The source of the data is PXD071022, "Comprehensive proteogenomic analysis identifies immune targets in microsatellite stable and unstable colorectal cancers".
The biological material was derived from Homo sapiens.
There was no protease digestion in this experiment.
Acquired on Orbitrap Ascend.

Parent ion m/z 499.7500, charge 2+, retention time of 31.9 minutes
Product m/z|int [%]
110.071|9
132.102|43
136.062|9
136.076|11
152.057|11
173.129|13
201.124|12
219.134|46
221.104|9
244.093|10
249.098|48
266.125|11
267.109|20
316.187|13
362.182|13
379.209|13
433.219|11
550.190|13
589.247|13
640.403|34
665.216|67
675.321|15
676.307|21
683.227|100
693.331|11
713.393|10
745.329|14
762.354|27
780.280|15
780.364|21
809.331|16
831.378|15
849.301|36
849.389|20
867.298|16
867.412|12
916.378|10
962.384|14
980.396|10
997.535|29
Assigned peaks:
ion	m/z
y1+ +L	132.102
y2+ +S	219.134
b2+ +QH	266.125
b3+ +I	379.209
b6+ +AQD	693.331
b7+ +S	780.364
y2-H2O+	201.124
b2-NH3+	249.098
b3-NH3+	362.182
b4-NH3+	433.219
b6-H2O+	675.321
b6-NH3+	676.307
b7-H2O+	762.354
b8-H2O+	849.389
Imm-H	110.071
Possible peptides:
1. QHIAQDSSL: almost certain
PTMs: none
Calculated monoisotopic mass: 997.4829 Da
Share of listed intensity explained: 38%
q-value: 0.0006
Organism: Homo sapiens
Precursor neutral mass: 997.485 Da